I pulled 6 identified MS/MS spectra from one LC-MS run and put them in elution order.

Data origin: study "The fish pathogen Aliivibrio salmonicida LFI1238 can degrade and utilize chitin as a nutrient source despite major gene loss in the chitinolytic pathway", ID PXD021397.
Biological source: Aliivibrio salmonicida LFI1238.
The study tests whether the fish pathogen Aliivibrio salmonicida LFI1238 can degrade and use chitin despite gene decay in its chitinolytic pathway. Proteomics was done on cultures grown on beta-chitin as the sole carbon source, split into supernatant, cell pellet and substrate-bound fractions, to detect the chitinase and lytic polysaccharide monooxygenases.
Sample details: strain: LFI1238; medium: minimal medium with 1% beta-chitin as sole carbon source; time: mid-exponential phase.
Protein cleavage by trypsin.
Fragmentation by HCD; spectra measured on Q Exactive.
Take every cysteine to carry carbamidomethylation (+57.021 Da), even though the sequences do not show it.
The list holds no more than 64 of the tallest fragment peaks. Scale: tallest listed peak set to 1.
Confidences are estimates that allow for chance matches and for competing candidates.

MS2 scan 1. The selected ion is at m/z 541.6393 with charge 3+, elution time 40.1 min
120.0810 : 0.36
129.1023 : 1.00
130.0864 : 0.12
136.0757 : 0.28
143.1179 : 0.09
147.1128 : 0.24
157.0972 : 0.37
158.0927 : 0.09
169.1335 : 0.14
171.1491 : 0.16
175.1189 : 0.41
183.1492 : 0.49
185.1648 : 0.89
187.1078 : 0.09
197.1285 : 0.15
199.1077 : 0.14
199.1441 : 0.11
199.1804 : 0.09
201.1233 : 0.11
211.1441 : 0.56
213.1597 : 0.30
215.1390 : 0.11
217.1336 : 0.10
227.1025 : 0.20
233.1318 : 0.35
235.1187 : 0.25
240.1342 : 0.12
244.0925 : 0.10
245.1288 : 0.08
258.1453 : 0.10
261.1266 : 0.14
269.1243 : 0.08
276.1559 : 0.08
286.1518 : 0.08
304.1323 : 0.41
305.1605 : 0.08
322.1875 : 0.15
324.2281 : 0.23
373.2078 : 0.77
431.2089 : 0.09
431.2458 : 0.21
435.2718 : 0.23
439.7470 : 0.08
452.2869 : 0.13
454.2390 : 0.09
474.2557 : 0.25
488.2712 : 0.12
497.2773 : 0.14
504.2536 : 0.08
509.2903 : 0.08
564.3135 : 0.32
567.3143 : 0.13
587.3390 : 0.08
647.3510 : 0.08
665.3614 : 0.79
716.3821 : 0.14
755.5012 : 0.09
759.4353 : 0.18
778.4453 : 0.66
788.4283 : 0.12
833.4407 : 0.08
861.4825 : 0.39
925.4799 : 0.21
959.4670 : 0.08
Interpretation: LVPLLQDQELTPEK (confident, 99%)
Protein: Lipoprotein (VSAL_I2040, B6EHR3); Species: Aliivibrio salmonicida
What each peak is:
y1-H2O	129.1023
y1-NH3	130.0864
y1	147.1128
a2	185.1648
y3 2+	187.1078
b2	213.1597
y2-H2O	258.1453
y2	276.1559
internal PLL	324.2281
y3	373.2078
internal PLLQ	452.2869
y4	474.2557
internal PLLQD	567.3143
y5	587.3390
y6	716.3821
y8	959.4670

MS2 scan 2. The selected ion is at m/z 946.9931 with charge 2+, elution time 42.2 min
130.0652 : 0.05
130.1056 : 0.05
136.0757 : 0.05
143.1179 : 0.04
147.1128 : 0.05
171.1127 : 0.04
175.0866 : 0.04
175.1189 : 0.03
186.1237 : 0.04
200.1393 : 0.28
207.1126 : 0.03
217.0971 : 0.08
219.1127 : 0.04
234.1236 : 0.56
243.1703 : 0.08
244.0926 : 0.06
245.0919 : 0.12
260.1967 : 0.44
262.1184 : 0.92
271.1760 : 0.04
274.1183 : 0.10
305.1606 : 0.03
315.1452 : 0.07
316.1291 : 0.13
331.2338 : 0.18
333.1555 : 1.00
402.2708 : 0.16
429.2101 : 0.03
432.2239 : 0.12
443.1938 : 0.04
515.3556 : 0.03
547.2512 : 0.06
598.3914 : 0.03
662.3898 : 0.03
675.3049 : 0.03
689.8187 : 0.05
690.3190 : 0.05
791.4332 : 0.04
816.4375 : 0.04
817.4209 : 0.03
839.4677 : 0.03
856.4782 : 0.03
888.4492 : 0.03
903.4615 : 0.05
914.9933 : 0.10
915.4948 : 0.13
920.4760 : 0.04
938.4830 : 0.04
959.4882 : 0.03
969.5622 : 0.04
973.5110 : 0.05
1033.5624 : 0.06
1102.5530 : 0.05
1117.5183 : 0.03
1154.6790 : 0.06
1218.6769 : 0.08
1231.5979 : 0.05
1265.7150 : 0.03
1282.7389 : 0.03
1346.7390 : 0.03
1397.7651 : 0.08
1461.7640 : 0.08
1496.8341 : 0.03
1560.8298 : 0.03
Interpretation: NFAVDQGKLEEM[Oxidation]IAAKL (confident, 99%)
Protein: Transaldolase (tal, B6ERE2); Species: Aliivibrio salmonicida
What each peak is:
internal AV-CO	143.1179
internal AV	171.1127
internal GK	186.1237
internal AK	200.1393
internal FA	219.1127
a2	234.1236
y2-NH3	243.1703
internal DQ	244.0926
b2-NH3	245.0919
y2	260.1967
b2	262.1184
internal AAK	271.1760
a3	305.1606
b3-H2O	315.1452
b3-NH3	316.1291
y3	331.2338
b3	333.1555
y4	402.2708
internal DQGK	429.2101
b4	432.2239
y5	515.3556
b5	547.2512
y6-CH4SO	598.3914
y6	662.3898
b6	675.3049
b12 2+	689.8187
b12 2+ M+1	690.3190
y7	791.4332
y15 2+	816.4375
y8-CH4SO	856.4782
parent-CH4SO 2+	914.9933
parent-CH4SO 2+ M+1	915.4948
y8	920.4760
parent-NH3 2+	938.4830
y9-CH4SO	969.5622
b9	973.5110
y9	1033.5624
b10	1102.5530
y11-CH4SO	1154.6790
y11	1218.6769
b11	1231.5979
y12-CH4SO	1282.7389
y12	1346.7390
y13-CH4SO	1397.7651
y13	1461.7640
y14-CH4SO	1496.8341
y14	1560.8298

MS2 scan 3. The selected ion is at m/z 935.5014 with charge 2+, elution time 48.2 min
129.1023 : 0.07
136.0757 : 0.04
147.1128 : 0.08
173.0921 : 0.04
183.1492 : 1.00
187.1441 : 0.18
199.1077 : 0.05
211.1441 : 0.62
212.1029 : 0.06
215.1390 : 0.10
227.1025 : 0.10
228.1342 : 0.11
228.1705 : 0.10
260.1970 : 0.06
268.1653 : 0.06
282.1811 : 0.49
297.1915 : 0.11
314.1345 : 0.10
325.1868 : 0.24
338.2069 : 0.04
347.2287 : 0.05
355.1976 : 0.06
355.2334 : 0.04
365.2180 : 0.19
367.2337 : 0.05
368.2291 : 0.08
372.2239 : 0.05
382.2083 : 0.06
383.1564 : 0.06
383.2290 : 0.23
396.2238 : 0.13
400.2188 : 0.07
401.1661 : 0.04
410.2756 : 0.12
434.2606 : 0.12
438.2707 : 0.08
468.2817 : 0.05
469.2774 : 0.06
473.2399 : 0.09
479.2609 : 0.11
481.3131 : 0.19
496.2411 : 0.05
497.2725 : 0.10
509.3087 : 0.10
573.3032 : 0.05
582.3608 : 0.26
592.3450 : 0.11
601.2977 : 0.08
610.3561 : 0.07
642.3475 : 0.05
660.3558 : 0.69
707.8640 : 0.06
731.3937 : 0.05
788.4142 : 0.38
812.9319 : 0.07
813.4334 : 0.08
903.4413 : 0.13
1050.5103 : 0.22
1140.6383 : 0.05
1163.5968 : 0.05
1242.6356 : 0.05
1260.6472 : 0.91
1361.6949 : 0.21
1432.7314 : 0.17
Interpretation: GGLPIATPIFDGAPESSIK (confident, 99%)
Protein: DNA-directed RNA polymerase subunit beta (rpoB, B6ENR3); Species: Aliivibrio salmonicida
What each peak is:
y1-H2O	129.1023
y1	147.1128
internal AT	173.0921
internal LP-CO	183.1492
internal TP	199.1077
internal LP	211.1441
internal PE	227.1025
b3	228.1342
y2	260.1970
internal GLP	268.1653
internal PIA	282.1811
a4	297.1915
internal PES	314.1345
b4	325.1868
y3	347.2287
internal PIAT	383.2290
internal PESS	401.1661
a5	410.2756
y4	434.2606
b5	438.2707
internal PIFD	473.2399
a6	481.3131
b6	509.3087
a7	582.3608
b7-H2O	592.3450
internal PIFDGA	601.2977
b7	610.3561
y6-H2O	642.3475
y6	660.3558
y14-H2O 2+	707.8640
y7	731.3937
y8	788.4142
y16-H2O 2+	812.9319
y16-H2O 2+ M+1	813.4334
y9	903.4413
y10	1050.5103
y11	1163.5968
y12-H2O	1242.6356
y12	1260.6472
y13	1361.6949
y14	1432.7314

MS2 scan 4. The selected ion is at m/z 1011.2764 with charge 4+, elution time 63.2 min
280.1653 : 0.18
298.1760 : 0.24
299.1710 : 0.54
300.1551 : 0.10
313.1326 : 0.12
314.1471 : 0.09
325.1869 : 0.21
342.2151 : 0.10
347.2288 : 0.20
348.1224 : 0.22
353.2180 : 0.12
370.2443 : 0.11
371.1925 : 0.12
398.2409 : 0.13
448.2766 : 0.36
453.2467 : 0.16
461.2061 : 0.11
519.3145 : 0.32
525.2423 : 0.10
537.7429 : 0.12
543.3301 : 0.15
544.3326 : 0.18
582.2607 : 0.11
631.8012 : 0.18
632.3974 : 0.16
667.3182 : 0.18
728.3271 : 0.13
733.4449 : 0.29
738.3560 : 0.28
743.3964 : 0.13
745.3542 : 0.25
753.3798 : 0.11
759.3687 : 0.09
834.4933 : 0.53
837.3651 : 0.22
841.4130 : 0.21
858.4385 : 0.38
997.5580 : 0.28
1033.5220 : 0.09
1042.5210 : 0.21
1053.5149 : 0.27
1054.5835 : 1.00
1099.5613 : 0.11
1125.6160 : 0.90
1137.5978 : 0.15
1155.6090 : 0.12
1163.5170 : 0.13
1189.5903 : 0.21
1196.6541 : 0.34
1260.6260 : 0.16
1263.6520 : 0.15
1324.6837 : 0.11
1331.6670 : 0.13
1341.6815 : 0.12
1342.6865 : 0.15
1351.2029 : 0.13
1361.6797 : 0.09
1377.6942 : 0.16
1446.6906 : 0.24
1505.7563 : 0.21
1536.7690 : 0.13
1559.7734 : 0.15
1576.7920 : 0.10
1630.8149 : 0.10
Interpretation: LNAVAEM[Oxidation]LPVTWPEFGGIHPFAPLNQAAGYTTLATSLK (fairly confident, 90%)
Protein: Glycine dehydrogenase (decarboxylating) (gcvP, B6ES35); Species: Aliivibrio salmonicida
What each peak is:
internal PVT-H2O	280.1653
internal PVT	298.1760
b3	299.1710
internal VAE	300.1551
internal NQA	314.1471
internal PLN	325.1869
y3	347.2288
internal AEM[Oxidation]	348.1224
a4	370.2443
internal AVAE	371.1925
b4	398.2409
y4	448.2766
internal PLNQ	453.2467
internal AEM[Oxidation]L	461.2061
y5	519.3145
y6	632.3974
b7-NH3	728.3271
y7	733.4449
b7	745.3542
y8	834.4933
b8-NH3	841.4130
b8	858.4385
y9	997.5580
y10	1054.5835
y11	1125.6160
b11-H2O	1137.5978
b11	1155.6090
y12	1196.6541
b12	1341.6815
y26-NH3 2+	1342.6865
y26 2+	1351.2029

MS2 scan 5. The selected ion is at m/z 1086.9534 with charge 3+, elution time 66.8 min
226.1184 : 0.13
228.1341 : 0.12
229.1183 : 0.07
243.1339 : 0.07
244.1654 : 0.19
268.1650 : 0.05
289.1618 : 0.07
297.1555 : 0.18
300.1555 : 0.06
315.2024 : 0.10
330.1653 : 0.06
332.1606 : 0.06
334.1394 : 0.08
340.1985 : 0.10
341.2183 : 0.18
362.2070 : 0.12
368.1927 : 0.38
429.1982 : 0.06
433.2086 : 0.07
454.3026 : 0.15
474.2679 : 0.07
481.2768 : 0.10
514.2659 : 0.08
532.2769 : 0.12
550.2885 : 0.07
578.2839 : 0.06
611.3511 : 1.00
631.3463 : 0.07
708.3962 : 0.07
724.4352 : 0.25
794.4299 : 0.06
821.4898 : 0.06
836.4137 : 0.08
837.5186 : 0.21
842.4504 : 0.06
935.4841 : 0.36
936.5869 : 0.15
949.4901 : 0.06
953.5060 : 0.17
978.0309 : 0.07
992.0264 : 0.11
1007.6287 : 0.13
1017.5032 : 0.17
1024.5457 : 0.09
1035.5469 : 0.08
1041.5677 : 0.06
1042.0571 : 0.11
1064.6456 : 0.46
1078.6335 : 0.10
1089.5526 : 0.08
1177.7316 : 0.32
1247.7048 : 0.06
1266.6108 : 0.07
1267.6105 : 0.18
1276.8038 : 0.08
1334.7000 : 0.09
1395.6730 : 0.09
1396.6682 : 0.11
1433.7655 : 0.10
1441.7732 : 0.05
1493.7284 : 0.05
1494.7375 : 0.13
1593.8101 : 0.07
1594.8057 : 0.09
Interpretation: VVYSTVDAIEKHVLEADLVIGAVLIPGAAAPK (fairly confident, 90%)
Protein: Alanine dehydrogenase (aladh, B6ENN0); Species: Aliivibrio salmonicida
What each peak is:
internal PGA	226.1184
internal GAV	228.1341
internal DL	229.1183
internal IE	243.1339
y2	244.1654
internal IPG	268.1650
internal PGAA	297.1555
internal DAI	300.1555
y3	315.2024
internal VIGA	341.2183
b3	362.2070
internal PGAAA	368.1927
internal DAIE	429.1982
b5-H2O	532.2769
b5	550.2885
y7	611.3511
b6-H2O	631.3463
y8	724.4352
y9	837.5186
b15 2+	842.4504
b17 2+	935.4841
y10	936.5869
b18 2+	992.0264
y11	1007.6287
b19 2+	1041.5677
y12	1064.6456
y13	1177.7316
y14	1276.8038
b13	1441.7732

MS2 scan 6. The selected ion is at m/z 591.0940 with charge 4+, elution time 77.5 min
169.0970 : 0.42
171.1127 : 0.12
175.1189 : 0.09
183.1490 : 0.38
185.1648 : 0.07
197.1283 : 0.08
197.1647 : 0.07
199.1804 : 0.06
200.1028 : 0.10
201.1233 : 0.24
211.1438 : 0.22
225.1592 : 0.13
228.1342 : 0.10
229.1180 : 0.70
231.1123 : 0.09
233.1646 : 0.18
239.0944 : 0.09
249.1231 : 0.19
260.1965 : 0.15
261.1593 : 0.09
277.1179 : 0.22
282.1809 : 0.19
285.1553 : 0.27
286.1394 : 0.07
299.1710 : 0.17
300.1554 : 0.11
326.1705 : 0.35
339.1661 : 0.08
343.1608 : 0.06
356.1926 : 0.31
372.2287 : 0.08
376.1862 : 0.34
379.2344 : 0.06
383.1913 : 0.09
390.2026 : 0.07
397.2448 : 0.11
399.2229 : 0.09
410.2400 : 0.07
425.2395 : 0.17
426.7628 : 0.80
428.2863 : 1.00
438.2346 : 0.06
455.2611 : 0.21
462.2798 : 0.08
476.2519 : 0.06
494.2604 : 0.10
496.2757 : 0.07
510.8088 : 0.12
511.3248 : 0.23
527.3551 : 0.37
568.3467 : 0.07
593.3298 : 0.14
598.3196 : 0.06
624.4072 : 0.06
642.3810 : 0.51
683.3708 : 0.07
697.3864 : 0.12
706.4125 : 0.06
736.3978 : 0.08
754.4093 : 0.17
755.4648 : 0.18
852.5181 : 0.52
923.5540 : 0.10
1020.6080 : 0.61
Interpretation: GVQAVLDAVVEFLPAPIDVPAIK (confident, 99%)
Protein: Elongation factor G (fusA, B6EPR7); Species: Aliivibrio salmonicida
What each peak is:
internal PA	169.0970
internal AV	171.1127
internal LP-CO	183.1490
internal VP	197.1283
internal QA	200.1028
internal LD-CO	201.1233
internal LP	211.1438
internal VQ	228.1342
internal LD	229.1180
internal FL-CO	233.1646
internal EF-CO	249.1231
y2	260.1965
internal FL	261.1593
internal EF	277.1179
internal LPA	282.1809
b3	285.1553
internal DAV	286.1394
internal VQA	299.1710
internal LDA	300.1554
internal PID	326.1705
b4-NH3	339.1661
b4	356.1926
internal VEF	376.1862
internal LPAP	379.2344
internal DVPA	383.1913
internal EFL	390.2026
internal AVLD	399.2229
internal PIDV	425.2395
y8 2+	426.7628
y4	428.2863
b5-NH3	438.2346
b5	455.2611
y9 2+	462.2798
internal PAPID	494.2604
y10 2+	510.8088
y5	527.3551
b6	568.3467
internal PAPIDV	593.3298
y6	642.3810
b7	683.3708
b8-H2O	736.3978
b8	754.4093
y7	755.4648
y8	852.5181
y9	923.5540
y10	1020.6080